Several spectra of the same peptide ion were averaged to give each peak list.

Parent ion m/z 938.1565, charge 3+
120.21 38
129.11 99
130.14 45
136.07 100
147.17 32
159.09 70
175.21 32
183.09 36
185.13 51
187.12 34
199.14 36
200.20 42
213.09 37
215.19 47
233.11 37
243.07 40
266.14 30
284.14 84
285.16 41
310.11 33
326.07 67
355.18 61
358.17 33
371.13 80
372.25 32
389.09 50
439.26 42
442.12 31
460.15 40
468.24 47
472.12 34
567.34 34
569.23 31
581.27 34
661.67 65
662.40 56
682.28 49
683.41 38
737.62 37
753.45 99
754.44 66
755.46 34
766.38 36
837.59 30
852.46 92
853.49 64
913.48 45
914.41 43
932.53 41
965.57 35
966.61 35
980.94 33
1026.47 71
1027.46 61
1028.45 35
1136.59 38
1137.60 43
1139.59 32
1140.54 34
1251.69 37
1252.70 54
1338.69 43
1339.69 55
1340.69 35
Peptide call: EMQAKPDLIIGNYSDGN[Deamidated]LVATLLAHK 0.80; EMQAKPDLIIGN[Deamidated]YSDGNLVATLLAHK 0.15
Protein match: Sucrose synthase 1 (SH-1, P04712)
Residues: 398-423
Peak assignments (best match): y1-H2O 129.11, immonium Y 136.07, y1 147.17, a2 233.11, b2-H2O 243.07, y2-H2O 266.14, y2 284.14, y3 355.18, b3-H2O 371.13, b3 389.09, b4-H2O 442.12, b4 460.15, y4 468.24, y5 581.27, y6 682.28, b13++ 737.62, y7 753.45, y16++ 837.59, y8 852.46, y8 isotope 853.49, b8 913.48, y9 965.57, b18++ 980.94, b9 1026.47, y11 1137.60, b10 1139.59, y12 1252.70, y13 1339.69, y13 isotope 1340.69

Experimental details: Sample from Zea mays. These are HCD spectra. Expect fragment mass errors of up to 0.5 m/z.